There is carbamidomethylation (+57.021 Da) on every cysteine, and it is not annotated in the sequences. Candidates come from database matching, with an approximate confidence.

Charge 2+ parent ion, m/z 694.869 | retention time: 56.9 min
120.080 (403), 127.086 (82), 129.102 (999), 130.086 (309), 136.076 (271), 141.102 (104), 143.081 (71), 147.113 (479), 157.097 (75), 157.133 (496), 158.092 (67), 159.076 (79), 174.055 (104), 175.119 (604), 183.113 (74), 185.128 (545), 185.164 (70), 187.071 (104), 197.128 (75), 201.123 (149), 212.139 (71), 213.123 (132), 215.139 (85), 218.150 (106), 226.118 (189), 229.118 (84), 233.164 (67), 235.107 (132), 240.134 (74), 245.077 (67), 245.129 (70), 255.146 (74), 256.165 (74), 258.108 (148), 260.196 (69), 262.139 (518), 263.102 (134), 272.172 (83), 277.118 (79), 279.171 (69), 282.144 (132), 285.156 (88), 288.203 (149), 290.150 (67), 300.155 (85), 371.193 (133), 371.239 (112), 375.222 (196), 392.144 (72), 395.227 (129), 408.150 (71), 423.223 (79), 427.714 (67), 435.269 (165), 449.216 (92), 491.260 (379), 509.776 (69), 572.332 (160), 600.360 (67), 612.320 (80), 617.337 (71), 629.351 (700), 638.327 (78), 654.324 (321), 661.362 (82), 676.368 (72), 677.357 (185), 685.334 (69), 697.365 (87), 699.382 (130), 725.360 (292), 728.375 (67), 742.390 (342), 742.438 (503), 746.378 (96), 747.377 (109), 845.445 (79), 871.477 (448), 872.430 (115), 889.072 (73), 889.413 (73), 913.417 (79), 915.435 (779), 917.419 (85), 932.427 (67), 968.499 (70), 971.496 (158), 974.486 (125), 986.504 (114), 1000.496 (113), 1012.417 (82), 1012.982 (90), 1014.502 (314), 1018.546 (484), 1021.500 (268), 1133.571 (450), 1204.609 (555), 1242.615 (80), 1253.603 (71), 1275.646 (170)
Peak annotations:
175.119  y1
288.203  y2
435.269  y3
572.332  y4
629.351  y5
742.438  y6
871.477  y7
1018.546  y8
509.776  y8^2
1133.571  y9
1204.609  y10
1275.646  y11
638.327  y11^2
185.128  b2
256.165  b3
371.193  b4
158.092  y1-NH3
612.320  y5-NH3
157.133  a2
258.108  internal AAD
282.144  internal EIG-H2O
300.155  internal EIG
392.144  internal DFE
120.080  immonium F
ID: LAADFEIGHFLR (prob. 99%)
PTMs: none; Share of listed intensity explained: 38%; Organism: Homo sapiens; Precursor neutral mass: 1387.723 Da

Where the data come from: Source organism: Homo sapiens. Sample conditions: clinical group: histologically normal; time: adult; material: natural killer cells; extract: basic reversed-phase peptide fractionation; method: basic reversed-phase fractionation, LTQ Orbitrap Elite; fraction: 25. The method of fragmentation was HCD.